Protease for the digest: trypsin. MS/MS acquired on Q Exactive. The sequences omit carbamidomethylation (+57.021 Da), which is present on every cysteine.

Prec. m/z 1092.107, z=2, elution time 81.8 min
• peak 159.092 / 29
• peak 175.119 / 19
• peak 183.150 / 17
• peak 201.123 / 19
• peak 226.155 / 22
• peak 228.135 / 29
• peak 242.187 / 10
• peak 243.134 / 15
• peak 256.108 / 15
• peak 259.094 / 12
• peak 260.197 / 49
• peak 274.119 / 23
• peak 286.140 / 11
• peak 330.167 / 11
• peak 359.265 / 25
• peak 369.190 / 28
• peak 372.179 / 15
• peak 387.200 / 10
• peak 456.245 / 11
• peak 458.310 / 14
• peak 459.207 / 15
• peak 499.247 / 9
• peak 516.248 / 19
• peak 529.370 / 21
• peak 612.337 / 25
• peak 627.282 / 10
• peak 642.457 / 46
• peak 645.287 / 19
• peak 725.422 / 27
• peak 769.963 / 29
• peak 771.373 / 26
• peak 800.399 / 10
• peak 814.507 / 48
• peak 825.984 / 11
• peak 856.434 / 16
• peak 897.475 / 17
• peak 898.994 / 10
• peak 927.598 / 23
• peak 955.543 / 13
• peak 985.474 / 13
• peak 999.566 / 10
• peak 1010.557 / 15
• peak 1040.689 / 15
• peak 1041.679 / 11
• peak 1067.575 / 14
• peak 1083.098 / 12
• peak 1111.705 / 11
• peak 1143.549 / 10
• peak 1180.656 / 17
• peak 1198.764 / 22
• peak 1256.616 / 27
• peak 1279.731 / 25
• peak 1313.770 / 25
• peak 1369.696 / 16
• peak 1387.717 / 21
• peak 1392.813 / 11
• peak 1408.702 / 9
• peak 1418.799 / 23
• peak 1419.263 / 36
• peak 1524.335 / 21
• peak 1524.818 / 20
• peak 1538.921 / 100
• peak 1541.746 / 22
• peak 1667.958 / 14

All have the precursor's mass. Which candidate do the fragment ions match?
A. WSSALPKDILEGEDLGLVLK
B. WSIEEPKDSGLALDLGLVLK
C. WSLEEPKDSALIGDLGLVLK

Chosen: C (WSLEEPKDSALIGDLGLVLK).

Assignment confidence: 0.99
Ion assignments: 260.197 y2+ | 359.265 y3+ | 529.370 y5+ | 642.457 y6+ | 814.507 y8+ | 927.598 y9+ | 1040.689 y10+ | 1111.705 y11+ | 1198.764 y12+ | 1313.770 y13+ | 1538.921 y15+ | 769.963 y15++ | 1667.958 y16+ | 898.994 y17++ | 955.543 y18++ | 274.119 b2+ | 387.200 b3+ | 516.248 b4+ | 645.287 b5+ | 985.474 b8+ | 1143.549 b10+ | 1256.616 b11+ | 1369.696 b12+ | 1541.746 b14+ | 771.373 b14++ | 856.434 b16++ | 242.187 y2-H2O+ | 825.984 y16-NH3++ | 256.108 b2-H2O+ | 369.190 b3-H2O+ | 627.282 b5-H2O+ | 1408.702 b13-H2O+ | 1083.098 precursor-H2O++ | 201.123 internal-SL | 226.155 internal-PK | 243.134 internal-LE | 259.094 internal-EE | 286.140 internal-IGD | 330.167 internal-SLE | 372.179 internal-LEE | 459.207 internal-SLEE | 612.337 internal-PKDSAL | 159.092 imm. W